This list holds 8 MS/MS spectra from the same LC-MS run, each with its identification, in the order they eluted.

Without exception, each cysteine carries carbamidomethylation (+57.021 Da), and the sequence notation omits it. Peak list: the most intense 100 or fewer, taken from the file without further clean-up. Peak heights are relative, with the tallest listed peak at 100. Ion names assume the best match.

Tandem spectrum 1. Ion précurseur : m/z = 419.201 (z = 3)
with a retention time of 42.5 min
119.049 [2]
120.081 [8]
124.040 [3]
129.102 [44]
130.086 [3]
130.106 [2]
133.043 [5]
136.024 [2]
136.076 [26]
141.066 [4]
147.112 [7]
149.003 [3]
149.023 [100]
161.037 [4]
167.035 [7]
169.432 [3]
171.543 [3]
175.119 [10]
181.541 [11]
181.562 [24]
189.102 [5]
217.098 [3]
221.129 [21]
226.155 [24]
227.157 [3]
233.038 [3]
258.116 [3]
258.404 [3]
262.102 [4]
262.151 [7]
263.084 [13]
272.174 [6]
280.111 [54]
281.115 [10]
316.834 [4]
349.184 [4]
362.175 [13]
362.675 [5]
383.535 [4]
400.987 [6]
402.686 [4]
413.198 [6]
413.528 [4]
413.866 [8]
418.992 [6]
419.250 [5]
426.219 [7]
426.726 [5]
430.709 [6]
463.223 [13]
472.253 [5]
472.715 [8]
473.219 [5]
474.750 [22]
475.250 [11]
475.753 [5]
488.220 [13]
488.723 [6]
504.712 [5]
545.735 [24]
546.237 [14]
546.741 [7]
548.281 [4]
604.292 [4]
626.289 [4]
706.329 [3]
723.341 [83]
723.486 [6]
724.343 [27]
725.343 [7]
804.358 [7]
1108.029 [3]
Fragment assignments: y6 at 723.34, a2 at 280.11, y6 M+1 at 724.34, imm(Y) at 136.08, y8++ at 474.75, y6++ at 362.18, y4 at 463.22, y8++ M+1 at 475.25, y1 at 175.12, a2 M+1 at 281.12, imm(F) at 120.08, y6 M+2 at 725.34, y7++ at 426.22, y2 at 262.15, precursor-H2O+++ at 413.20, a1 at 133.04, y6++ M+1 at 362.68, y8++ M+2 at 475.75, y5 at 626.29, y9++ at 548.28, y3 at 349.18, y8+++ at 316.83
ID: CFPKPYNSSR, probability 99%
Calculated monoisotopic mass: 1254.5815 Da; Organism: Mus musculus

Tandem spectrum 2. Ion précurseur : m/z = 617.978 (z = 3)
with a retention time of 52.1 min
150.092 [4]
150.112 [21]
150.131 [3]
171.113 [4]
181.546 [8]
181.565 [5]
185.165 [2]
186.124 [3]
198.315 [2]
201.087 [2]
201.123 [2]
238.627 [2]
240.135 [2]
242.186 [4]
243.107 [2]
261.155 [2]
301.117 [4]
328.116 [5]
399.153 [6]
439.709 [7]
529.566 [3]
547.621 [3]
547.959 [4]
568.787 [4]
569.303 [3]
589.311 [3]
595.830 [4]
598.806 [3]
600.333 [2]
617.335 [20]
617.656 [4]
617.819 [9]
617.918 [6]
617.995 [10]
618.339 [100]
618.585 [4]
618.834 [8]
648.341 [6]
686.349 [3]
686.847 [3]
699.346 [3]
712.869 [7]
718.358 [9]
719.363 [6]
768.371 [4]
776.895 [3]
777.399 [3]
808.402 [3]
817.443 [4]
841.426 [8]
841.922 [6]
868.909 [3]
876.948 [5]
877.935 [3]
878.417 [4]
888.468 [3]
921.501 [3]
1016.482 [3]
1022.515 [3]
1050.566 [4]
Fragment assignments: y14++ at 841.43, y12++ at 712.87, y14++ M+1 at 841.92, y11++ at 648.34, y15++ at 876.95, b2 at 171.11, y13-NH3++ at 768.37, y10++ at 598.81, y13++ M+1 at 777.40, y13++ at 776.90, y6-H2O at 699.35
ID: VAEQEVQTIHEENVAR, probability 90%
Calculated monoisotopic mass: 1850.9123 Da; Organism: Mus musculus

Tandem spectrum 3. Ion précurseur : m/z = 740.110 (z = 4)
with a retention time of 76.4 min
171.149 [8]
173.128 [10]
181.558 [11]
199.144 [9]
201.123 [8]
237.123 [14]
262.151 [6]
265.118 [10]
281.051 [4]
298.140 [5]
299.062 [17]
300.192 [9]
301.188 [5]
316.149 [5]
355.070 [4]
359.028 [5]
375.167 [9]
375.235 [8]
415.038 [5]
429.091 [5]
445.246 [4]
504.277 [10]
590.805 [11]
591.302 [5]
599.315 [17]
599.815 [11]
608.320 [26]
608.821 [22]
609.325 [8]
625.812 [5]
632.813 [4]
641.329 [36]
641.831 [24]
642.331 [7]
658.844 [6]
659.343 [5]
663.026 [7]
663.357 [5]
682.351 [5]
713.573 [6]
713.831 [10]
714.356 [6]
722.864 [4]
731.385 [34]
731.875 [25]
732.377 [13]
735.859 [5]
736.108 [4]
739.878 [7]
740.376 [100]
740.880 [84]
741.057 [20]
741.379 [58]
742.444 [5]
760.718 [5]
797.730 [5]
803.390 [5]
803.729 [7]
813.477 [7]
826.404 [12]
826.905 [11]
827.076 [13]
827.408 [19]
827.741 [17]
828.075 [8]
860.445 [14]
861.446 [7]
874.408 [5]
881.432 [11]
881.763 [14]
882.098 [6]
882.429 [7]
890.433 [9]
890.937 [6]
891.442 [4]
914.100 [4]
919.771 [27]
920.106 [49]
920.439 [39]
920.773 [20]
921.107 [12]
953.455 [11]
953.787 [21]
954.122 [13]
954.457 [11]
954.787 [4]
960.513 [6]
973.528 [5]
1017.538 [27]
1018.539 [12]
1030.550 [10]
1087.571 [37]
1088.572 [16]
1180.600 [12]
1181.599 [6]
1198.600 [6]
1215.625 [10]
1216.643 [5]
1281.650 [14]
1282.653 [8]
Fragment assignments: y24+++ M+1 at 920.11, y24+++ M+2 at 920.44, y24+++ at 919.77, y25+++ M+1 at 953.79, y24+++ M+3 at 920.77, y22+++ M+1 at 827.41, y5-NH3 at 599.32, y22+++ M+2 at 827.74, y23+++ M+1 at 881.76, y25+++ M+2 at 954.12, y22+++ at 827.08, y15++ at 826.40, y23+++ at 881.43, y25+++ M+3 at 954.46, y15++ M+1 at 826.91, y25+++ at 953.46, a2 at 173.13, y16++ at 890.43, b2 at 201.12, y22+++ M+3 at 828.08, y23+++ M+3 at 882.43, y21+++ M+1 at 803.73, y16++ M+1 at 890.94, y23+++ M+2 at 882.10, y21+++ at 803.39, y11++ at 625.81, precursor-NH3++++ at 735.86, y12++ at 682.35, b3 at 316.15, b3-H2O at 298.14, precursor-NH3++++ M+1 at 736.11, y16++ M+2 at 891.44
ID: VTDYAEEKEIQSSNLETAM[Oxidation]SVIGDRR, probability 99%
Calculated monoisotopic mass: 2956.4084 Da; Organism: Mus musculus
Another precursor seems to contribute: VVTYGM[Oxidation]ANLLTGPK (2+, m/z 740.40): b2 at 199.14, b3 at 300.19, y3 at 301.19, y7 at 742.44, y8 at 813.48, y9 at 960.51, y10 at 1017.54, y11 at 1180.60, y12 at 1281.65

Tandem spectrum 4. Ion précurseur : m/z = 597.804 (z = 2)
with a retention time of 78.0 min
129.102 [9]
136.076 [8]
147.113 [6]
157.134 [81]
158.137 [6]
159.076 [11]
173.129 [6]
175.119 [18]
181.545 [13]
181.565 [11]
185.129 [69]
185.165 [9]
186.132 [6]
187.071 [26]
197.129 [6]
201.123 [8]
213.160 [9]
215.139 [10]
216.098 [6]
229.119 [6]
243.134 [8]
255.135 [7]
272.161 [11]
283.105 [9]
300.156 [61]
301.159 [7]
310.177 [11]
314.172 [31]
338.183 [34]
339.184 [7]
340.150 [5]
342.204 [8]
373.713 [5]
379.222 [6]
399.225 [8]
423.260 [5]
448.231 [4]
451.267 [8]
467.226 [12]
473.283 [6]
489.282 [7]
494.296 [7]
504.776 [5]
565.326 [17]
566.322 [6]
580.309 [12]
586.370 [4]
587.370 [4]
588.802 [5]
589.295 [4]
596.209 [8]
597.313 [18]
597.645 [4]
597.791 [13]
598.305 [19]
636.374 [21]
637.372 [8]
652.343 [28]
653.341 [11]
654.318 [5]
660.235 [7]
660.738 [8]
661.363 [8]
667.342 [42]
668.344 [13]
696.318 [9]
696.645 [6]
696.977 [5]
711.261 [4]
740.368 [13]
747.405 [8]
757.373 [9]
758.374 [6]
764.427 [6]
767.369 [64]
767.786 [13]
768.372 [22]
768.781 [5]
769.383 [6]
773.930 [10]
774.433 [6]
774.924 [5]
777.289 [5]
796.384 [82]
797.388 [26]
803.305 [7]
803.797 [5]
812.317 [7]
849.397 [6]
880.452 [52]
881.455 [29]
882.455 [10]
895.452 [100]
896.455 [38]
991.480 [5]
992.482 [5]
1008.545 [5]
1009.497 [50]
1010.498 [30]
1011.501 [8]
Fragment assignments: y7 at 895.45, y6 at 796.38, b3 at 300.16, y5 at 667.34, y7 M+1 at 896.46, y2 at 338.18, y6 M+1 at 797.39, b2 at 187.07, y1 at 175.12, y5 M+1 at 668.34, y3 at 467.23, y4 at 580.31, a3 at 272.16, a2 at 159.08, b4 at 399.23, int(IVE) at 342.20, imm(Y) at 136.08, b3 M+1 at 301.16, y2 M+1 at 339.18, y8 at 1008.55, y8++ at 504.78, precursor-H2O++ at 588.80, y7++ at 448.23, precursor-NH3++ at 589.30
ID: DAIVESIEYR, probability 99%
Calculated monoisotopic mass: 1193.5928 Da; Organism: Mus musculus
Another precursor seems to contribute: ALELDSNLYR (2+, m/z 597.31): b2 at 185.13, b3 at 314.17, y3 at 451.27, y5 at 652.34, y6 at 767.37, y7 at 880.45, y8 at 1009.50

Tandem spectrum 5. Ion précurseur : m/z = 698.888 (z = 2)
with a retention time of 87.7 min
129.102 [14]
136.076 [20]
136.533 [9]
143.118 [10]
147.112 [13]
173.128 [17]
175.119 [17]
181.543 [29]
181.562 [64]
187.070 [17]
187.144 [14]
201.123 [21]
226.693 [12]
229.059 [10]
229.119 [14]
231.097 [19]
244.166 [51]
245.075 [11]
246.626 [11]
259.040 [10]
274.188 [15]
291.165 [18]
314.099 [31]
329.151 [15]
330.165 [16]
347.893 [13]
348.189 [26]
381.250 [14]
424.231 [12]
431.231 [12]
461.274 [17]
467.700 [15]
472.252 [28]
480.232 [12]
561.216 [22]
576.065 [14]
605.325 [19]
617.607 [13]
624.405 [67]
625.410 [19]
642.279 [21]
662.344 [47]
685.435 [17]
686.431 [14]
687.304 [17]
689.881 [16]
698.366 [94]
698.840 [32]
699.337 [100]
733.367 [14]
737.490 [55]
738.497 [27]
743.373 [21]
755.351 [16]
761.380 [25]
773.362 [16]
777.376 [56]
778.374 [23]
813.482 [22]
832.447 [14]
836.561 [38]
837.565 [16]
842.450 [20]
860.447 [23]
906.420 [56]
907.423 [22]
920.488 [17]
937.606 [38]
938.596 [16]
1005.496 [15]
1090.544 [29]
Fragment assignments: y6 at 624.41, y7 at 737.49, y2 at 244.17, y8 at 836.56, y9 at 937.61, b3-H2O at 314.10, y7 M+1 at 738.50, b5 at 561.22, b6-H2O at 642.28, y6 M+1 at 625.41, b7 at 773.36, y8 M+1 at 837.57, precursor-H2O++ at 689.88, b7-H2O at 755.35, y1-H2O at 129.10, int(VIPA) at 381.25, y1 at 147.11
ID: DSEQTVIPAVIPK, probability 99%
Calculated monoisotopic mass: 1395.7609 Da; Organism: Mus musculus

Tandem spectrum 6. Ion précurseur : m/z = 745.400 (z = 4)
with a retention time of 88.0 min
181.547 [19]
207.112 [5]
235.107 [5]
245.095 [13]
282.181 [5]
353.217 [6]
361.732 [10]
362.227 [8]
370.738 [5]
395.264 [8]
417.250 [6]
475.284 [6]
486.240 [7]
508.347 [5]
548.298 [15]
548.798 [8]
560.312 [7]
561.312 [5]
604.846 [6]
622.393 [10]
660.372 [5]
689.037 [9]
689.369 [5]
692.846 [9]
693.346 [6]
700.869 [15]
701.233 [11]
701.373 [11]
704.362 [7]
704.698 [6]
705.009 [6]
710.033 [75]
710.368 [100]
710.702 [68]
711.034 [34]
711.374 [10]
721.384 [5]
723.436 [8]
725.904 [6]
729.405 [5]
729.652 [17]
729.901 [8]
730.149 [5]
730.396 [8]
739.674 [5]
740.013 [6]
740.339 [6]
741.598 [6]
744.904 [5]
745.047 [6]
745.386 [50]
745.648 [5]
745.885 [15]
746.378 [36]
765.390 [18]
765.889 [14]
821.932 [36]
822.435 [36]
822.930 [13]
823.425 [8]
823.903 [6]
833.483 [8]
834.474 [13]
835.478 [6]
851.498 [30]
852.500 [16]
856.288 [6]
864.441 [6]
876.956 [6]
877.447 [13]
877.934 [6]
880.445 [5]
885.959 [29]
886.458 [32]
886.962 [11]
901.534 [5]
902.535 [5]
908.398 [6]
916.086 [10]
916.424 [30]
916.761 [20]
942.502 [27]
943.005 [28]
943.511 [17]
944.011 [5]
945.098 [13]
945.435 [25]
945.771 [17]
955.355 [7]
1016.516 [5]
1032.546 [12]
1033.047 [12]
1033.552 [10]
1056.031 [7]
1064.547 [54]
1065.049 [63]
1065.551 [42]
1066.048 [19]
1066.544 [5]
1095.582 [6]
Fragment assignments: y18+++ M+1 at 710.37, y18+++ at 710.03, y18+++ M+2 at 710.70, y18++ M+1 at 1065.05, y18++ at 1064.55, y18++ M+2 at 1065.55, y14++ at 821.93, y14++ M+1 at 822.44, y18+++ M+3 at 711.03, y15++ M+1 at 886.46, b8 at 851.50, y15++ at 885.96, y16++ M+1 at 943.01, y16++ at 942.50, y18++ M+3 at 1066.05, y13++ at 765.39, y16++ M+2 at 943.51, b8 M+1 at 852.50, y12++ at 700.87, y13++ M+1 at 765.89, y15-NH3++ at 877.45, y14++ M+2 at 822.93, b8-NH3 at 834.47, int(PM[Oxidation]) at 245.10, y18-CH4SO++ at 1032.55, y18-CH4SO++ M+1 at 1033.05, y15++ M+2 at 886.96, y12++ M+1 at 701.37, y18-CH4SO++ M+2 at 1033.55, b6 at 622.39, b7 at 723.44, b8-H2O at 833.48, y14++ M+3 at 823.43, b4 at 395.26, int(QPM[Oxidation]L) at 486.24, y18-NH3++ at 1056.03, y15-H2O++ at 876.96, b8-NH3 M+1 at 835.48, b10 at 1095.58, b5 at 508.35, b3 at 282.18, y16++ M+3 at 944.01
ID: IPALLNTQPM[Oxidation]LQLEYTATDRHPQALK, probability 85% / none of these, probability 15%
Calculated monoisotopic mass: 2977.5695 Da; Organism: Mus musculus

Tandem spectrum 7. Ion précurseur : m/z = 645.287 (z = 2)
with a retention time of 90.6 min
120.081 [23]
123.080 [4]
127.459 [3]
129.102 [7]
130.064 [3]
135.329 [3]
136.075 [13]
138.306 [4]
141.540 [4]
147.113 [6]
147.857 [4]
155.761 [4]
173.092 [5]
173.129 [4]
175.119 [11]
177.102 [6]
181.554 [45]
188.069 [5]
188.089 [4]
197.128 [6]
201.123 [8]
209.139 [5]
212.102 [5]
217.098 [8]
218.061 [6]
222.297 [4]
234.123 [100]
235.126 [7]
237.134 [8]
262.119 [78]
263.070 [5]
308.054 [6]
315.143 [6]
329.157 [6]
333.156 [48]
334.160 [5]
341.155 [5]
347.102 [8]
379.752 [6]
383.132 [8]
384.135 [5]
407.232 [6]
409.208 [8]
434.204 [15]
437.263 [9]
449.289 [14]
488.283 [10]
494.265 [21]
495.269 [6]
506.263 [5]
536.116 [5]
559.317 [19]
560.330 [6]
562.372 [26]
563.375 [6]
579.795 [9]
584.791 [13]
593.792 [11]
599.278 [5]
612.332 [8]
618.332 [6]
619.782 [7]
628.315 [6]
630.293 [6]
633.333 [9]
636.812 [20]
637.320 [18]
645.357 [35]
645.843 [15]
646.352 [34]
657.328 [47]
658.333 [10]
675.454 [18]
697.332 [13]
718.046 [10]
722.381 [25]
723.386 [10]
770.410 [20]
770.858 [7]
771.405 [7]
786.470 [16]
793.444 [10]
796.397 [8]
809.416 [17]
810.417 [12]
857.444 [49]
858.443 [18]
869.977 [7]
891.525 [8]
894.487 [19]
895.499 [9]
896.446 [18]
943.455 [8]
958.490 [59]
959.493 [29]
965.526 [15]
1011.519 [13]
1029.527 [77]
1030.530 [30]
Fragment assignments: imm(F) at 120.08, y5 at 697.33, y1 at 175.12, y5-CH4SO at 633.33, b3 at 347.10, y7 at 943.46, y6 at 796.40, b2 at 218.06
ID: CGEFVFLM[Oxidation]DR, probability 90%
Calculated monoisotopic mass: 1288.5580 Da
Another precursor seems to contribute: NFATSLYSM[Oxidation]IK (2+, m/z 645.82): y1 at 147.11, b2 at 262.12, b3 at 333.16, y3 at 407.23, b4 at 434.20, y4 at 494.27, y5 at 657.33, y6 at 770.41, y7 at 857.44, y8 at 958.49, y9 at 1029.53

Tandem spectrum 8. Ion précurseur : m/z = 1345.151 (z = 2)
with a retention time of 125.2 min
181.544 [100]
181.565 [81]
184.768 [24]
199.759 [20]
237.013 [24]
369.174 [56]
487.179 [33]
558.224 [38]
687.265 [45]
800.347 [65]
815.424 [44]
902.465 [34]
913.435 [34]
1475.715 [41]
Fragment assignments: b7 at 800.35, int(EPAA) at 369.17, b6 at 687.27, y7 at 815.42, y13 at 1475.72, b5 at 558.22, y8 at 902.47, b8 at 913.44, b4 at 487.18
ID: [Acetyl]-M[Oxidation]EPAAEILVDSPDVVYSPETIEAR, probability 90%
Calculated monoisotopic mass: 2688.2840 Da; Organism: Mus musculus

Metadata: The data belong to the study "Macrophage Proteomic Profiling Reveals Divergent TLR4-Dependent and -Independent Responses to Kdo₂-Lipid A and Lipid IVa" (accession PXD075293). Sample origin: Mus musculus. Immortalized mouse bone-marrow-derived macrophages were stimulated with hexa-acylated Kdo2-lipid A or tetra-acylated lipid IVa extracellularly, by transfection, or by Pam3CSK4 priming followed by transfection (non-canonical inflammasome stimulation), and profiled by label-free proteomics. These runs are a pilot comparing acyloxyacyl hydrolase (AOAH) knockout and wild-type macrophages under double stimulation with Kdo2-lipid A. Recorded for this sample: strain: immortalized bone-marrow-derived macrophages (iBMDM); material: cells; genotype: wild type; treatment: Pam3CSK4 priming then transfected Kdo2-lipid A (double stimulation); time: 6 h priming then 24 h transfection. Digestion was done with trypsin. The peptide ions were fragmented by HCD; the mass spectrometer was LTQ Orbitrap Elite.